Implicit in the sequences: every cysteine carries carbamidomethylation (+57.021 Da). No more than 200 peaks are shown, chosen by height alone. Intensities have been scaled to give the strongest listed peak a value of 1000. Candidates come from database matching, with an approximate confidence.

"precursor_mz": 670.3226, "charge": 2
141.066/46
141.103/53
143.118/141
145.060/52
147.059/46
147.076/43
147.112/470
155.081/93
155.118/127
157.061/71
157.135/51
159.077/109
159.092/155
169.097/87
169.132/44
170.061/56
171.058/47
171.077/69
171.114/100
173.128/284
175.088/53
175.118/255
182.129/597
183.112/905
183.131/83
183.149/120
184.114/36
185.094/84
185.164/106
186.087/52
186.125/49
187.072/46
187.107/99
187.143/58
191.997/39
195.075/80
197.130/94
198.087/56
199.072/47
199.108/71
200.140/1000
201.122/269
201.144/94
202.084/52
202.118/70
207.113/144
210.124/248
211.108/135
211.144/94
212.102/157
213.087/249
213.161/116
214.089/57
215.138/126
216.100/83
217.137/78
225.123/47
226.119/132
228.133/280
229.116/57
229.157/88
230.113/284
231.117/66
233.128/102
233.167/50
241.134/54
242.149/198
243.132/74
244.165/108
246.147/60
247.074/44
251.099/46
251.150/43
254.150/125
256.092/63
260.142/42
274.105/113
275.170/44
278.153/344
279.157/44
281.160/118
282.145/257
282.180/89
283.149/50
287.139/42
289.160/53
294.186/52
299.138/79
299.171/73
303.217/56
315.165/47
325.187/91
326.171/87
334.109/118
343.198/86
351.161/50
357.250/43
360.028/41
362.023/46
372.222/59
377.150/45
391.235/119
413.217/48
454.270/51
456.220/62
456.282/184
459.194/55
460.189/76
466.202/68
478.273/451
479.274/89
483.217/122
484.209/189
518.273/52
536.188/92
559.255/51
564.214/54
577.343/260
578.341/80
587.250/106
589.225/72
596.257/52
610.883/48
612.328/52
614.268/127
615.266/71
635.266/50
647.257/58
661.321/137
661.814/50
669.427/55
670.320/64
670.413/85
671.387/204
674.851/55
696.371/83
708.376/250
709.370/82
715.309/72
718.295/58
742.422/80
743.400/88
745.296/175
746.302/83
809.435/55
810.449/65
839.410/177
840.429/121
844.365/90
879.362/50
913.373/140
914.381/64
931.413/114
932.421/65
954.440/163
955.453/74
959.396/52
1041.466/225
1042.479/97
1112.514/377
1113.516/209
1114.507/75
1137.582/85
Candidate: QVASDMMVSLMK, near certain
PTMs: none
Formula: C55H98N14O18S3
Calculated mass: 1338.6346 Da
Precursor error: -2.9 ppm
Explained intensity: 37%
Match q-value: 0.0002
Observed mass: 1338.631 Da
Cleavage: one end was not made by the enzyme
Stretches of unproven order: Q1-V2
Assignments: 200.140 a2; 147.112 y1; 478.273 y4; 1112.514 y10; 278.153 y2; 228.133 b2; 577.343 y5; 282.145 b3-NH3; 708.376 y6; 210.124 b2-H2O; 1041.466 y9; 1113.516 y10 isotope; 484.209 b5-NH3; 839.410 y7; 745.296 b7-H2O; 954.440 y8; 661.321 prec-H2O 2+; 211.108 b2-NH3; 614.268 b6-H2O; 483.217 b5-H2O; 391.235 y3; 281.160 b3-H2O; 334.109 int SDM; 931.413 b9-H2O; 201.144 a2 isotope; 844.365 b8-H2O; 479.274 y4 isotope; 746.302 b7-H2O isotope; 299.171 b3; 615.266 b6-H2O isotope; 932.421 b9-H2O isotope; 670.320 prec 2+; 661.814 prec-NH3 2+; 283.149 b3-NH3 isotope; 279.157 y2 isotope; 260.142 y2-H2O

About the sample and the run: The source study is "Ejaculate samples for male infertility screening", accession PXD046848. Sample organism: Homo sapiens. Sample details: material: whole ejaculate; clinical group: healthy normozoospermic fertile. The protease here was trypsin. Note that the instrument was Q Exactive HF.